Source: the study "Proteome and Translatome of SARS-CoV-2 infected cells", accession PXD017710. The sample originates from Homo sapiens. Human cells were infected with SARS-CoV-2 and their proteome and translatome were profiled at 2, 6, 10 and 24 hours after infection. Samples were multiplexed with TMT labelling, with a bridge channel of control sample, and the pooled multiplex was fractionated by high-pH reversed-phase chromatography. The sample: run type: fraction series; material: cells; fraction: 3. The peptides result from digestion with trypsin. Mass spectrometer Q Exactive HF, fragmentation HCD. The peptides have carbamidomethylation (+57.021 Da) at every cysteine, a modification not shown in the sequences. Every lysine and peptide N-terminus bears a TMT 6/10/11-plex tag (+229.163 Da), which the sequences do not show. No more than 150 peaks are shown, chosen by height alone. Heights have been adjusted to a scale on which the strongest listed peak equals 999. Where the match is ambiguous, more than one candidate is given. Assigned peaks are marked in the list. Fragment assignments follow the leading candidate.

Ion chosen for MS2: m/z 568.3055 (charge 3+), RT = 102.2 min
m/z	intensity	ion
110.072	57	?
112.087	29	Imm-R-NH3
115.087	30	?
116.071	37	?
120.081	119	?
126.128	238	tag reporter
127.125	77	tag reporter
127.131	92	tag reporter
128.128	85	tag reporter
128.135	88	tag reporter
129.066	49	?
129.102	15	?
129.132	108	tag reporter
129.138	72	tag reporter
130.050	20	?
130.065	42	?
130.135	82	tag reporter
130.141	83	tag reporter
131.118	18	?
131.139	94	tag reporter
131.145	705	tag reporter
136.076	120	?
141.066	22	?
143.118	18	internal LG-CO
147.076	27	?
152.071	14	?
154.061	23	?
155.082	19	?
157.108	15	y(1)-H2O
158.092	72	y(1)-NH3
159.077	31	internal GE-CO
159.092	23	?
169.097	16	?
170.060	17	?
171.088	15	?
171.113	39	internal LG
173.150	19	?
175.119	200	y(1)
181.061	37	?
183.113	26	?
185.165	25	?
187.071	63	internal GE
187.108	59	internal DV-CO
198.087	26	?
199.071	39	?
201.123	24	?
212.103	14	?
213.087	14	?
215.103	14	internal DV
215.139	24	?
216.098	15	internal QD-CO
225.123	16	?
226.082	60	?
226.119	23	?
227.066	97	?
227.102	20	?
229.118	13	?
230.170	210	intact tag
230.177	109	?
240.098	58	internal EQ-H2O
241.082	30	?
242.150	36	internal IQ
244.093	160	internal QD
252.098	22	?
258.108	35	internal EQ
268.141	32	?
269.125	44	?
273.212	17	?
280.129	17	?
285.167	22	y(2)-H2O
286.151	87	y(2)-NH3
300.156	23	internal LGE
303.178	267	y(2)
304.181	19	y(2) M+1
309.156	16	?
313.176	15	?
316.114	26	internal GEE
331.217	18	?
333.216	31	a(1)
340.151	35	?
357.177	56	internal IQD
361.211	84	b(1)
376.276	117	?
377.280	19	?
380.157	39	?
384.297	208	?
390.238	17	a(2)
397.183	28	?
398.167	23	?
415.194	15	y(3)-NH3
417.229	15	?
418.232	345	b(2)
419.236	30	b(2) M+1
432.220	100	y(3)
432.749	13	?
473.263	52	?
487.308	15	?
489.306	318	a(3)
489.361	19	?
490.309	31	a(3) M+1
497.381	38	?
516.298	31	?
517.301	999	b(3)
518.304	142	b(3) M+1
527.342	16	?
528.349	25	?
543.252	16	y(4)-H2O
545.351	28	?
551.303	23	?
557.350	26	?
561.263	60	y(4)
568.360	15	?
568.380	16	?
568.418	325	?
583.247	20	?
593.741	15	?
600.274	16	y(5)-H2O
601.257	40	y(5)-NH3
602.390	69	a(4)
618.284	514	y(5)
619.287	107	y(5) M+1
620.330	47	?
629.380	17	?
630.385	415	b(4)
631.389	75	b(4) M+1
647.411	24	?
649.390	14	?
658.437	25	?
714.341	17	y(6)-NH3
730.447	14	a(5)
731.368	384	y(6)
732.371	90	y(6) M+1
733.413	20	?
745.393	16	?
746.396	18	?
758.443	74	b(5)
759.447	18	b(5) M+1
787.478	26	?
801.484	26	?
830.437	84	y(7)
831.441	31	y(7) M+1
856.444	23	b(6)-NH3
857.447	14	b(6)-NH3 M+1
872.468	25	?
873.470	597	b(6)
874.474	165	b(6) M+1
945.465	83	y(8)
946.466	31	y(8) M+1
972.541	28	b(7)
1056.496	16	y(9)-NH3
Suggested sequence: MGVIQDVLGEEQR
Certainty: 0.99
Elemental formula: C69[13C]4H124N19[15N]O24S
Calculated monoisotopic mass: 1701.8923 Da
Mass error: +1.4 ppm
Bond coverage: 12 of 12
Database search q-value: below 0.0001
Protein match: Rho GTPase-activating protein 35 (ARHGAP35, Q9NRY4)
Measured neutral mass: 1701.895 Da
Order taken from the database: none